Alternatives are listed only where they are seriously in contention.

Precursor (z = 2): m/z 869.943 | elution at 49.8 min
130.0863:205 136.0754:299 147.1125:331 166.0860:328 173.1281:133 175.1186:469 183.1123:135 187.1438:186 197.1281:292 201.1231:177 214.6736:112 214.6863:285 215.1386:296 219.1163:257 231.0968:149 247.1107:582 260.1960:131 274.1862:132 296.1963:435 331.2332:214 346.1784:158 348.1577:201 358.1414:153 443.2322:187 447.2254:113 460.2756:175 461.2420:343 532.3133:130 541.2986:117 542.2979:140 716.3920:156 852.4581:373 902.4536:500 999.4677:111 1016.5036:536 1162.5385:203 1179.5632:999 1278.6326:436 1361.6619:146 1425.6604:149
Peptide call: LTVM(ox)VYNGEQQEAIK
P(correct): 0.99
Modifications: oxidation on M4 | Molecular formula: C75H123N19O26S | Theoretical neutral mass: 1737.8607 Da | Bond coverage: 11 of 14 | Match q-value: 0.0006 | Measured neutral mass: 1737.871 Da
Annotated peaks: 130.09 [y1-NH3]; 136.08 [imm Y]; 147.11 [y1]; 173.13 [internal TV-CO]; 183.11 [internal TV-H2O]; 187.14 [a2]; 197.13 [b2-H2O]; 201.12 [internal TV]; 215.14 [b2]; 219.12 [internal VM(ox)-CO]; 247.11 [internal VM(ox)]; 260.20 [y2]; 296.20 [b3-H2O]; 331.23 [y3]; 346.18 [internal VM(ox)V]; 348.16 [internal TVM(ox)]; 443.23 [b4-H2O]; 447.23 [internal TVM(ox)V]; 460.28 [y4]; 461.24 [b4]; 542.30 [b5-H2O]; 716.39 [y6]; 902.45 [y8]; 999.47 [y9-NH3]; 1016.50 [y9]; 1162.54 [y10-NH3]; 1179.56 [y10]; 1278.63 [y11]; 1361.66 [y12-CH4SO]; 1425.66 [y12]

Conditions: The proteins had been digested by trypsin. The spectra were recorded on Q Exactive.